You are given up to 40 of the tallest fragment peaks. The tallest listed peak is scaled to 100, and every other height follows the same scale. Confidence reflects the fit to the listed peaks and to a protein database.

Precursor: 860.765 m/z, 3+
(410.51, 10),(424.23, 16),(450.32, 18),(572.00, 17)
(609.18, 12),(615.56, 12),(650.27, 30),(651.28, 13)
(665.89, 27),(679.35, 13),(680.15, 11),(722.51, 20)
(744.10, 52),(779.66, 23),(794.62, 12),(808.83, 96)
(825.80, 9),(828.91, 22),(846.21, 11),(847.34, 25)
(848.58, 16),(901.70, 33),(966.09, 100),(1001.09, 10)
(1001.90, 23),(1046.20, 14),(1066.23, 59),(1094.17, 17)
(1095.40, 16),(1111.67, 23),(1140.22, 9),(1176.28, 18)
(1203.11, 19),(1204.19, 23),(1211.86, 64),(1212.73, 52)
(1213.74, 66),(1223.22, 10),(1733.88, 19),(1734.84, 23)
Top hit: [TMT6plex]-EMK[TMT6plex]PPTSQEEWEAEFQR
Probability correct: 99%
Molecular formula: C108[13C]8H176N26[15N]2O36S
Theoretical neutral mass: 2579.2732 Da
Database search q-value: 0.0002
From protein: Heme A synthase COX15 (COX15, Q7KZN9)
Species: Homo sapiens
Observed mass: 2579.273 Da
Labelled peaks: 450.32 = y3+, 650.27 = y5+, 1733.88 = y14+, 1046.20 = y15++, 1111.67 = y16++, 847.34 = b3+, 424.23 = b3++, 572.00 = b6++, 615.56 = b7++, 679.35 = b8++, 744.10 = b9++, 808.83 = b10++, 901.70 = b11++, 966.09 = b12++, 1001.90 = b13++, 1066.23 = b14++, 651.28 = y5+ 13C, 1734.84 = y14+ 13C

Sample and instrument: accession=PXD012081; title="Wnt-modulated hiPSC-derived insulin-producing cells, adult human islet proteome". organism=Homo sapiens. Recorded for this sample: run type: fraction series; material: hiPSC-derived pancreatic endocrine cells and adult pancreatic islets (mixed in TMT pool); extract: basic pH reversed-phase peptide fraction. Enzyme: trypsin. Acquisition: CID on Orbitrap Fusion. Fragment tolerance: 0.5 m/z.